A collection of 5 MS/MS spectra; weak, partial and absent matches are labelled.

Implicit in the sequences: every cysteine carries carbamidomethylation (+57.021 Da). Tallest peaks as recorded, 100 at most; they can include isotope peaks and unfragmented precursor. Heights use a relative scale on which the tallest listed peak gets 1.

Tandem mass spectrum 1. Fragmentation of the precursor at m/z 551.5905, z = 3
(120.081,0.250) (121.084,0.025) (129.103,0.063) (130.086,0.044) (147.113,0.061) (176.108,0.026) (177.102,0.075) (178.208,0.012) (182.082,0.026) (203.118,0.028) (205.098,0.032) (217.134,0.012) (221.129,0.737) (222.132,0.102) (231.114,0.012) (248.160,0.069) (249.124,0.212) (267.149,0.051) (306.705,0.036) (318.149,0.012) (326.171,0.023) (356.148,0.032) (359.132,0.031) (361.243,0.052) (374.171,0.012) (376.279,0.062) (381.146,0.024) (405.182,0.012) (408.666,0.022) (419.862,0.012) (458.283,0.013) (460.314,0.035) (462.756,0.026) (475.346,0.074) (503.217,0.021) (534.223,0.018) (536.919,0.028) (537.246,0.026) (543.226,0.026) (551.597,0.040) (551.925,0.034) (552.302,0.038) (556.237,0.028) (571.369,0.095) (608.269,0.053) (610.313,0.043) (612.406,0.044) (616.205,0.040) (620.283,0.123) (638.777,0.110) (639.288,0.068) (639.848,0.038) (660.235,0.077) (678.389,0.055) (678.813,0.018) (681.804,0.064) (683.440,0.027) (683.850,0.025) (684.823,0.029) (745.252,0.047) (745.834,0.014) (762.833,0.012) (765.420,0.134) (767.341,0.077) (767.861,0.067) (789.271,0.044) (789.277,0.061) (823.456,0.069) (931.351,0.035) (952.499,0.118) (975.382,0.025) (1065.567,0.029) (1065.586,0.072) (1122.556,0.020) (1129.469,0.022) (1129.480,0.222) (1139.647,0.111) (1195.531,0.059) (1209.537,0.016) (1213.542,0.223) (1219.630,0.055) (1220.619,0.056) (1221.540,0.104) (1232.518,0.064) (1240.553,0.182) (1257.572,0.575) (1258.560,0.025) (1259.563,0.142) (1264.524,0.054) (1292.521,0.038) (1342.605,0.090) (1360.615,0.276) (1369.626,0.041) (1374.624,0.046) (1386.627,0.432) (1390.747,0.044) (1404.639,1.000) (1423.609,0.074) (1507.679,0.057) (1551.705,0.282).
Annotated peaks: none made
Candidates: no reliable match

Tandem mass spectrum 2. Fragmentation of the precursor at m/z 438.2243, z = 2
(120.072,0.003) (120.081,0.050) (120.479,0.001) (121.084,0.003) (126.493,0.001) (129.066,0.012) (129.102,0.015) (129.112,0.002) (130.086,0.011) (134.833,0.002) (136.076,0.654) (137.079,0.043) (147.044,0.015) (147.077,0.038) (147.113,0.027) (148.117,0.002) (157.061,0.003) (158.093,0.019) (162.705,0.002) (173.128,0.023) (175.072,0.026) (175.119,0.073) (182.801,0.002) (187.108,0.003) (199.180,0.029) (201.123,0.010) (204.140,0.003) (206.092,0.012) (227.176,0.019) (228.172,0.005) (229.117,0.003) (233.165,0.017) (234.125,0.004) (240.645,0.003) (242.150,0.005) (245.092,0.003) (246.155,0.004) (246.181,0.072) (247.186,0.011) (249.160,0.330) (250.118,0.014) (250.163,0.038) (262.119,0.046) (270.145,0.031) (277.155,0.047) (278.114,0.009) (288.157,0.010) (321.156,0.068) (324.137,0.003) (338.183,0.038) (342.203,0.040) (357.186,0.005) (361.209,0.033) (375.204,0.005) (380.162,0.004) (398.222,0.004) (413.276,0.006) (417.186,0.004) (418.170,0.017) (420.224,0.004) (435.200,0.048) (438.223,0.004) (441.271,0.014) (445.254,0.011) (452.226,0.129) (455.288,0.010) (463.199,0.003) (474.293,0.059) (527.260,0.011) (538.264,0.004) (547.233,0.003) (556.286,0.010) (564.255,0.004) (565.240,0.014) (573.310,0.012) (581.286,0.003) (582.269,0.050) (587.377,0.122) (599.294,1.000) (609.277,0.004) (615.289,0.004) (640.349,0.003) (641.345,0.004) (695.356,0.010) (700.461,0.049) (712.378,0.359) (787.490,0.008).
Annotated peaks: none made
Candidates: unknown

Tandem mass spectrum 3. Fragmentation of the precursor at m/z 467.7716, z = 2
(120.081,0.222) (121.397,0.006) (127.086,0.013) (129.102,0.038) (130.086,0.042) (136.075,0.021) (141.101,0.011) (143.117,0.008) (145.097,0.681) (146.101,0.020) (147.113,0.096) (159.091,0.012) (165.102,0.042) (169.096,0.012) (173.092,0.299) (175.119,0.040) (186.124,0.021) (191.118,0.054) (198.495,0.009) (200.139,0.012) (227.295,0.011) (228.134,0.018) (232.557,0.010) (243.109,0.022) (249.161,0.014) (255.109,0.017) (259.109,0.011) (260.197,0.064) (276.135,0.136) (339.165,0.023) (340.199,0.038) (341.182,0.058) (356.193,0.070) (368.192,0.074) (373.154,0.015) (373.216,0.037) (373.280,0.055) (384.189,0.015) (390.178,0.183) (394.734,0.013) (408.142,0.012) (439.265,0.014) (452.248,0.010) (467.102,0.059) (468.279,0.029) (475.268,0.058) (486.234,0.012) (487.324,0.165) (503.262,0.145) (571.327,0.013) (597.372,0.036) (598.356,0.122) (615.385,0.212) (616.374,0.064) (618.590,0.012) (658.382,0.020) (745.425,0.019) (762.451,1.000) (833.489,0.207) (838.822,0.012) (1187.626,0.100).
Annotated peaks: 120.081 (F immonium), 129.102 (y1-H2O+), 130.086 (y1-NH3+), 145.097 (a2+), 146.101 (a2+ 13C), 147.113 (y1+), 173.092 (b2+), 200.139 (internal NL-CO), 228.134 (internal NL), 243.109 (internal QN), 260.197 (y2+), 276.135 (internal FQ), 356.193 (internal QNL), 373.216 (y6-NH3++), 373.280 (y3+), 390.178 (internal FQN), 487.324 (y4+), 503.262 (internal FQNL), 598.356 (y5-NH3+), 615.385 (y5+), 745.425 (y6-NH3+), 762.451 (y6+), 833.489 (y7+)
Candidates:
1. TAFQNLLK: 0.99
Protein: Alpha-mannosidase (LOC113499077, A0A7E5W3N8)

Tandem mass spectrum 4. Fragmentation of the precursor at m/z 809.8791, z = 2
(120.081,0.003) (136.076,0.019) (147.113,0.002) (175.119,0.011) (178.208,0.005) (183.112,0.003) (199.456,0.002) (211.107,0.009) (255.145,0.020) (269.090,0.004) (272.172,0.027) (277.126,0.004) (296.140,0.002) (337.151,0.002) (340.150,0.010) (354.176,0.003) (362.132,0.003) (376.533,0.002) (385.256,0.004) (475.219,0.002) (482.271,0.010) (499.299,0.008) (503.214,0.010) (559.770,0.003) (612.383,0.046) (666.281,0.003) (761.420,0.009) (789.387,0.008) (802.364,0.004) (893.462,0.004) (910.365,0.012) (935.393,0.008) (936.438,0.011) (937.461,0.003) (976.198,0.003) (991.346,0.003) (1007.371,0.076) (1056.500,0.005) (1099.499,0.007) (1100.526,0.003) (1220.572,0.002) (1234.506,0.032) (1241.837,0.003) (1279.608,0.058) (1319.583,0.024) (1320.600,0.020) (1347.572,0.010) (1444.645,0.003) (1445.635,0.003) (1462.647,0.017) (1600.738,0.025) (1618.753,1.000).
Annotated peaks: 175.119 (y1+), 255.145 (y2-NH3+), 272.172 (y2+), 385.256 (y3+), 482.271 (y4-NH3+), 499.299 (y4+), 1234.506 (b11+), 1347.572 (b12+), 1444.645 (b13+), 1618.753 (parent+)
Candidates:
1. (pyro)-QM(ox)SDGVEVM(ox)KNLPR: 0.55

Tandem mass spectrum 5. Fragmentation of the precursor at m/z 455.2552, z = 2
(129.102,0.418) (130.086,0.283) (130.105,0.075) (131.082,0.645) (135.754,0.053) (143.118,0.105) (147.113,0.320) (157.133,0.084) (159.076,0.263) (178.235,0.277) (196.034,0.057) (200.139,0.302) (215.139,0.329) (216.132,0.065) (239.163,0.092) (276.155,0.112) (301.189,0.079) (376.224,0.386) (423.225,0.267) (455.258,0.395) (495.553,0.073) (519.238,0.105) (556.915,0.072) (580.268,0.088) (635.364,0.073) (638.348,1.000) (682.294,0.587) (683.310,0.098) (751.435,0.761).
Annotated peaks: 129.102 (y1-H2O+), 130.086 (y1-NH3+), 130.105 (y1-H2O+ 13C), 131.082 (a2+), 147.113 (y1+), 159.076 (b2+), 276.155 (y2+), 376.224 (y6++), 423.225 (y3+), 455.258 (parent++), 638.348 (y5+), 751.435 (y6+)
Candidates:
1. SAISKFEK: 0.85

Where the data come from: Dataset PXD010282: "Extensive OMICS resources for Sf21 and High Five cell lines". Organisms in this study: Spodoptera frugiperda and Trichoplusia ni. Protein digestion was performed with trypsin. Fragment peaks have been charge-reduced to 1+ wherever their charge could be determined.